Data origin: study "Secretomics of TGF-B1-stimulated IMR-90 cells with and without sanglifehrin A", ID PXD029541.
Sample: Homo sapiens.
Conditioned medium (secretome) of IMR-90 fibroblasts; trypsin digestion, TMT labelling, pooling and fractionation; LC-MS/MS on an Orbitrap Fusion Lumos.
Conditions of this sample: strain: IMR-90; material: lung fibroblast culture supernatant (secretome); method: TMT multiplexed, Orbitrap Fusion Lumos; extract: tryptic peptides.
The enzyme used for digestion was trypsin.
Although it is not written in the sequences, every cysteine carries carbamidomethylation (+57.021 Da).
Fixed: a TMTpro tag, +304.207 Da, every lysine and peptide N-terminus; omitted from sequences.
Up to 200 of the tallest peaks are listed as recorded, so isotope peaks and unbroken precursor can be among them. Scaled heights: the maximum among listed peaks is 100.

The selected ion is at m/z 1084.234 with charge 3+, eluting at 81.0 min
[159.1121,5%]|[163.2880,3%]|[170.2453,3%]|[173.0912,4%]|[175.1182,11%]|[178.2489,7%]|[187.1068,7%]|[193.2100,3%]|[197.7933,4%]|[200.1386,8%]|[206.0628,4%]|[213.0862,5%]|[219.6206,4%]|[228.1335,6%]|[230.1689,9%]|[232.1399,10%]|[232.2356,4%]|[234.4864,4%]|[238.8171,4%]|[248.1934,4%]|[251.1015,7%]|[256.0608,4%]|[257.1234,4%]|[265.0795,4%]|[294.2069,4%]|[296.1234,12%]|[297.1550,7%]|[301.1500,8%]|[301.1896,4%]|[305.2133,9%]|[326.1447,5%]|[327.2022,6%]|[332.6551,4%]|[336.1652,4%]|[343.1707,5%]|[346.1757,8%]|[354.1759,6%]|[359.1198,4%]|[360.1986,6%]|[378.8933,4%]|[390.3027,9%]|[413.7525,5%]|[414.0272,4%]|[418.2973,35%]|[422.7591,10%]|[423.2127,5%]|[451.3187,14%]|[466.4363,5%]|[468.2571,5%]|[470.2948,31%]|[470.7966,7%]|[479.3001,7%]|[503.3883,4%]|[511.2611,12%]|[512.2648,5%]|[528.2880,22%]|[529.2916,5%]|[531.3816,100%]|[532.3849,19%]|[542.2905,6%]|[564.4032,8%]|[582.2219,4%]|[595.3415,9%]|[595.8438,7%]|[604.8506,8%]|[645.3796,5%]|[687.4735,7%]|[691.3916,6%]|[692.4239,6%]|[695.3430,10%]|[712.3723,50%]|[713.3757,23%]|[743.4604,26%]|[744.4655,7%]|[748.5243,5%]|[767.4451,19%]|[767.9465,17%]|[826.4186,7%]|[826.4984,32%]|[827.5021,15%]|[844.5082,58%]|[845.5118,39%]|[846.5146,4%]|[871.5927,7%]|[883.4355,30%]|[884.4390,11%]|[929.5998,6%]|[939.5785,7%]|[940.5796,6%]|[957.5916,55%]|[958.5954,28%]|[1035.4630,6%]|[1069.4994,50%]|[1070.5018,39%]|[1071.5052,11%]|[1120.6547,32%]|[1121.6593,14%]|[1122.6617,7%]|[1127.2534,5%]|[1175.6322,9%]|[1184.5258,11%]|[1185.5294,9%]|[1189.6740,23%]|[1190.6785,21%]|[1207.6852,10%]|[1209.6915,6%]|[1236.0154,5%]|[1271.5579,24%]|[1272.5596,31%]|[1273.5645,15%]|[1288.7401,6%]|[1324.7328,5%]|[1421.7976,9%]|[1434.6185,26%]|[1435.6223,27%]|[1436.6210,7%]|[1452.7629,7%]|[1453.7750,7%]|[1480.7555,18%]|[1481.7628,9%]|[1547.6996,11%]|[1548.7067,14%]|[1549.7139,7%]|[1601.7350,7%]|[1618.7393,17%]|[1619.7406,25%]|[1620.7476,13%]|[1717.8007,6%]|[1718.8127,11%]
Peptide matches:
1) LIPDTLYSVNLVALYSDGEGNPSPAQGR	99%
Mods: only the fixed ones
Elemental formula: C138[13C]7H229N35[15N]2O47
Protein match: Collagen alpha-1(XII) chain (COL12A1, Q99715)
Protein positions: 1994-2021
Protein's organism: Homo sapiens
Measured neutral mass: 3249.680 Da
Order taken from the database: P3-D4, V9-L11, G18-E19, P22-S23, P24-A25
Annotation: y1 at 175.1182, y2 at 232.1399, y3 at 360.1986, y5 at 528.2880, y7 at 712.3723, y8 at 826.4186, y9 at 883.4355, y11 at 1069.4994, y12 at 1184.5258, y13 at 1271.5579, y14 at 1434.6185, y15 at 1547.6996, y16 at 1618.7393, y17 at 1717.8007, b1 at 418.2973, b2 at 531.3816, b4 at 743.4604, b5 at 844.5082, b6 at 957.5916, b7 at 1120.6547, b8 at 1207.6852, y3-NH3 at 343.1707, y5-NH3 at 511.2611, y7-NH3 at 695.3430, b5-H2O at 826.4984, b6-H2O at 939.5785, b8-H2O at 1189.6740, b9-H2O at 1288.7401, a1 at 390.3027, a2 at 503.3883, a6 at 929.5998, int SV-CO at 159.1121, int SV at 187.1068, int NL-CO at 200.1386, int PD at 213.0862, int NL at 228.1335, int YS at 251.1015, int AQG at 257.1234, int PAQ at 297.1550, int SVN at 301.1500, int VNL at 327.2022, int PAQG at 354.1759, int DGEG at 359.1198, tag ion at 305.2133, y5-NH3 isotope at 512.2648, y5 isotope at 529.2916, b2 isotope at 532.3849, y7 isotope at 713.3757, b4 isotope at 744.4655, b5-H2O isotope at 827.5021, b5 isotope at 845.5118, b5 2nd isotope at 846.5146, y9 isotope at 884.4390, b6-H2O isotope at 940.5796, b6 isotope at 958.5954, y11 isotope at 1070.5018, y11 2nd isotope at 1071.5052, b7 isotope at 1121.6593, b7 2nd isotope at 1122.6617, y12 isotope at 1185.5294, b8-H2O isotope at 1190.6785, y13 isotope at 1272.5596, y13 2nd isotope at 1273.5645, y14 isotope at 1435.6223, y14 2nd isotope at 1436.6210, y15 isotope at 1548.7067, y15 2nd isotope at 1549.7139, y16 isotope at 1619.7406, y16 2nd isotope at 1620.7476